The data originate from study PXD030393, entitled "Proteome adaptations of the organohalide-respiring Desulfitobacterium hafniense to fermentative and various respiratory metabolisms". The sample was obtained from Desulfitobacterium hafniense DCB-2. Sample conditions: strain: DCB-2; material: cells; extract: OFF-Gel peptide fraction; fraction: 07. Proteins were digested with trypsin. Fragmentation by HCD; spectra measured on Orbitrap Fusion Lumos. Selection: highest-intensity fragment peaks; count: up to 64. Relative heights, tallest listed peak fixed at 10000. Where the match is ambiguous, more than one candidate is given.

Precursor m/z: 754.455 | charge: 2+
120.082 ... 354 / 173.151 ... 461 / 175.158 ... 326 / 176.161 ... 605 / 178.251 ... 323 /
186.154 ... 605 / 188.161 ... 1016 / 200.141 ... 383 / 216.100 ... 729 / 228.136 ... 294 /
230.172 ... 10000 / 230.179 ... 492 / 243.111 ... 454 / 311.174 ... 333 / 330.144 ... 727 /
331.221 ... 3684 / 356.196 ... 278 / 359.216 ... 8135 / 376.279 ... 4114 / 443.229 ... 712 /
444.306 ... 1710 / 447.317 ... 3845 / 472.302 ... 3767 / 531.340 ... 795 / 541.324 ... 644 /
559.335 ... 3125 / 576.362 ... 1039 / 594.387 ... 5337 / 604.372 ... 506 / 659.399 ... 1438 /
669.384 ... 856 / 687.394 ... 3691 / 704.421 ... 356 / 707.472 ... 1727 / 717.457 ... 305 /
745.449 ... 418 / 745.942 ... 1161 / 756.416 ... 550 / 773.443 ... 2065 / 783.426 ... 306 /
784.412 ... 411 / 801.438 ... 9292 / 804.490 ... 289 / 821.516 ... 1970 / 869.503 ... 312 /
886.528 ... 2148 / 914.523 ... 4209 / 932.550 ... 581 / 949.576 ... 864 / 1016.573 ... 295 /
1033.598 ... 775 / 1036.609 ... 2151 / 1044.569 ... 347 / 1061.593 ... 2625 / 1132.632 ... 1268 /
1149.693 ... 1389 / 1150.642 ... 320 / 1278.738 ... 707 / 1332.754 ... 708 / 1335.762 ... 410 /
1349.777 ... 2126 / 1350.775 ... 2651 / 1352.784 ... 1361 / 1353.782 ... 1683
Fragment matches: 376.279 = y1+ +K[TMT6plex], 447.317 = y2+ +A, 594.387 = y3+ +F, 707.472 = y4+ +I, 821.516 = y5+ +N, 949.576 = y6+ +Q, 1036.609 = y7+ +S, 1149.693 = y8+ +L, 359.216 = b1+ +[TMT6plex]-E, 472.302 = b2+ +L, 559.335 = b3+ +S, 687.394 = b4+ +Q, 801.438 = b5+ +N, 914.523 = b6+ +I, 1061.593 = b7+ +F, 1132.632 = b8+ +A, 804.490 = y5-NH3+, 932.550 = y6-NH3+, 541.324 = b3-H2O+, 669.384 = b4-H2O+, 783.426 = b5-H2O+, 784.412 = b5-NH3+, 1044.569 = b7-NH3+, 331.221 = a1+, 444.306 = a2+, 531.340 = a3+, 659.399 = a4+, 773.443 = a5+, 886.528 = a6+, 1033.598 = a7+, 745.449 = precursor-H2O++, 745.942 = precursor-NH3++, 200.141 = int. NI-CO, 216.100 = int. SQ, 228.136 = int. NI, 243.111 = int. QN, 330.144 = int. SQN, 356.196 = int. QNI, 443.229 = int. LSQN, 120.082 = Imm-F, 230.172 = cleaved tag
Call: [TMT6plex]-ELSQNIFAK[TMT6plex]
Reliability: 0.99
PTMs: a TMT 6/10/11-plex tag on the N-terminus and a TMT 6/10/11-plex tag on K9
Elemental formula: C63[13C]8H116N14[15N]2O19
Matched intensity: 84%
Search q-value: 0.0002
Source protein: Methyl-accepting chemotaxis sensory transducer (Dhaf_2177, B8FSK0)